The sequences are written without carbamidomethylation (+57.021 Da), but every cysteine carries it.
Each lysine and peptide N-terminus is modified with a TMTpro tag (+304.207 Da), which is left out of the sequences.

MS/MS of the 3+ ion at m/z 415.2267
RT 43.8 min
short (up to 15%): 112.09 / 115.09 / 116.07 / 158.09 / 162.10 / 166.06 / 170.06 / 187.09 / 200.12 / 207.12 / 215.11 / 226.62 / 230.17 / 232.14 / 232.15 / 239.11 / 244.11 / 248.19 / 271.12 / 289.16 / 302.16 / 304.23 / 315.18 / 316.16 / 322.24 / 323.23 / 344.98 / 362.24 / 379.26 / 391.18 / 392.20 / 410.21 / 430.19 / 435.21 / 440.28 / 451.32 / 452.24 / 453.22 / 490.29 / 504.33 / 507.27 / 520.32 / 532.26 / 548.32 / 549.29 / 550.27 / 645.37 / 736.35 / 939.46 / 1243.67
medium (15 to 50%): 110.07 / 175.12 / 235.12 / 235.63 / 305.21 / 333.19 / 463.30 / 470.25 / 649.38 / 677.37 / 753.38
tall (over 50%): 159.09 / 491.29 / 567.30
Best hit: WWPHTGR
Estimated probability: 99%
Modifications: only the fixed ones
Theoretical neutral mass: 1242.6583 Da
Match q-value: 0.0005
Species: Rattus norvegicus
Precursor neutral mass: 1242.658 Da
Order not fixed by the main ion series: none
Fragment annotation: 159.09 imm W | 567.30 y5+ | 491.29 b1+ | 470.25 y4+ | 463.30 a1+ | 333.19 y3+ | 649.38 a2+ | 235.12 int(PH) | 110.07 imm H | 677.37 b2+ | 305.21 cleaved tag | 753.38 y6+ | 235.63 y4++ | 175.12 y1+ | 549.29 y5-H2O+ | 226.62 y4-H2O++ | 232.14 y2+ | 239.11 int(HT) | 453.22 y4-NH3+ | 207.12 int(PH-CO) | 550.27 y5-NH3+ | 158.09 y1-NH3+ | 452.24 y4-H2O+ | 736.35 y6-NH3+ | 316.16 y3-NH3+ | 315.18 y3-H2O+ | 112.09 imm R-NH3 | 215.11 y2-NH3+

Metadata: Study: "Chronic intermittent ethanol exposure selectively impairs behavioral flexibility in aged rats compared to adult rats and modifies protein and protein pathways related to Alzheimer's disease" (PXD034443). Organism of origin: Rattus norvegicus. Experimental condition: material: hippocampus; time: aged (70 weeks old at start); tmt mix: ethanol gavage and water gavage rats; fraction: 5. Cleavage enzyme: trypsin. Mass spectrometer used: Q Exactive HF.